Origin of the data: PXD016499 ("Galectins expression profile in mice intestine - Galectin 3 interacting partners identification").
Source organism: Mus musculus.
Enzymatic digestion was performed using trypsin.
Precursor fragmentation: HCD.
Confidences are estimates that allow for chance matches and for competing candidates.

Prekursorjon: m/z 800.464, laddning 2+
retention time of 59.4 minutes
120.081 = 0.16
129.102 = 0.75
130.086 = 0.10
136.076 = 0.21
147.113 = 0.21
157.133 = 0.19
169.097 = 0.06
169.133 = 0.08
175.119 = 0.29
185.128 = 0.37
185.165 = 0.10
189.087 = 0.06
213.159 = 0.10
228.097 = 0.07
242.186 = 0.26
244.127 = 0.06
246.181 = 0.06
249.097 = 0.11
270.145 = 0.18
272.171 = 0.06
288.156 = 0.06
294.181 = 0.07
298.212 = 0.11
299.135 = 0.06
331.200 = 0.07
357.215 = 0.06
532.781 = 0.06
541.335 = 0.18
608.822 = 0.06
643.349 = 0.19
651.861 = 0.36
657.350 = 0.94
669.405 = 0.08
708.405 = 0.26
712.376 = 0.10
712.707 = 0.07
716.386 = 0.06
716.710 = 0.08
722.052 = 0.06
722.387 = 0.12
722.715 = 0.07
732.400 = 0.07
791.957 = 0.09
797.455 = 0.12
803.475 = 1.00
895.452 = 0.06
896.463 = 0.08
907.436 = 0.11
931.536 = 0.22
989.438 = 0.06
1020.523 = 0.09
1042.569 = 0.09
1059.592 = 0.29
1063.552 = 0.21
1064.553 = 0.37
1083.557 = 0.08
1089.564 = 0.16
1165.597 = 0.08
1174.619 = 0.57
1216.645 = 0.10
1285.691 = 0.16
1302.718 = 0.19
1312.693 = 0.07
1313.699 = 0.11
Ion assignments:
  175.119 y1 +R
  803.475 y7
  931.536 y8 +Q
  1059.592 y9 +Q
  1174.619 y10 +D
  1302.718 y11 +K
  651.861 y11++
  708.405 y12++ +L
  185.128 b2 +AL
  298.212 b3 +L
  541.335 b5 +KD
  797.455 b7 +QQ
  1042.569 y9-NH3
  1285.691 y11-NH3
  643.349 y11-NH3++
  157.133 a2
  791.957 precursor-NH3++
  242.186 int LK
  244.127 int KD
  357.215 int LKD
  120.081 imm F
Best hit: ALLKDQQPGTFLLR
Estimated probability: 99%
Mods: none
Calculated mass: 1598.9144 Da
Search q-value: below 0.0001
Species: Mus musculus
Neutral mass: 1598.913 Da